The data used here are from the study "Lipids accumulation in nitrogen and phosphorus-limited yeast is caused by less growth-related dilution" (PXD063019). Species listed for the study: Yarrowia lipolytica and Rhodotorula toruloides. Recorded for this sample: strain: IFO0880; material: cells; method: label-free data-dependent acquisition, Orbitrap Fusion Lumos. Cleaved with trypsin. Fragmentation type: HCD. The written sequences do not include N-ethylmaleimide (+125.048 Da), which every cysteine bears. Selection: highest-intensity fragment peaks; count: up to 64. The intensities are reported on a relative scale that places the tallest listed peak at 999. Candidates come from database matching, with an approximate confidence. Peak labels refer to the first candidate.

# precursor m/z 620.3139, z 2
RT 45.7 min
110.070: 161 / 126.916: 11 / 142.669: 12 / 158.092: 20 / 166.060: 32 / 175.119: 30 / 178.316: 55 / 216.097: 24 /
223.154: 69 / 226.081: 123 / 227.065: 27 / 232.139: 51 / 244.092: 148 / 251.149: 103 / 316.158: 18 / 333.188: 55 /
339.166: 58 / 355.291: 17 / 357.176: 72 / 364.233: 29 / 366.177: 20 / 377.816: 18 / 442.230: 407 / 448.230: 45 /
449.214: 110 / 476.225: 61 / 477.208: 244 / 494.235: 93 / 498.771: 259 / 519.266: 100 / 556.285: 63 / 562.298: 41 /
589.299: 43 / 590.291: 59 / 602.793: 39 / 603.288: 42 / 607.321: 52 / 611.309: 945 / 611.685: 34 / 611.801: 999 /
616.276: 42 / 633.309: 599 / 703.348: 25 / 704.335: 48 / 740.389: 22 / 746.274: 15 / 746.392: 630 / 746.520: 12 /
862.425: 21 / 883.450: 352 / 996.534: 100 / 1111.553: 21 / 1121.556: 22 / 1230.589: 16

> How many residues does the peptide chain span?
The peptide has 10 residues.

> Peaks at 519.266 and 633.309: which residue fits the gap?
For a gap of 114.043, the match is asparagine (N), with residue mass 114.043.

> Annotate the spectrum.
175.119 y1, 232.139 y2, 333.188 y3, 519.266 y4, 633.309 y5, 746.392 y6, 883.450 y7, 442.230 y7^2+, 996.534 y8, 498.771 y8^2+, 1111.553 y9, 556.285 y9^2+, 244.092 b2, 357.176 b3, 494.235 b4, 607.321 b5, 158.092 y1-NH3, 316.158 y3-NH3, 616.276 y5-NH3, 226.081 b2-H2O, 227.065 b2-NH3, 339.166 b3-H2O, 476.225 b4-H2O, 477.208 b4-NH3, 590.291 b5-NH3, 703.348 b6-H2O, 704.335 b6-NH3, 216.097 a2, 611.309 p-H2O^2+, 611.801 p-NH3^2+, 223.154 int(IH-CO), 251.149 int(IH), 364.233 int(IHI), 366.177 int(DIH), 110.070 immonium H

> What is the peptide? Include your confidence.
{"QDIHINWTGR": "99%"}

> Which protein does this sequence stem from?
6-phosphogluconate dehydrogenase, decarboxylating (AAT19DRAFT_15167, A0A2T0A6H7, Rhodotorula toruloides), residues 471 to 480; the same sequence is also encoded elsewhere (other genes: 1).

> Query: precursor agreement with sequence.
-1.9 ppm, based on a calculated m/z of 620.3151.

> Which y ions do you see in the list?
y1, y2, y3, y4, y5, y6, y7, y8 and y9.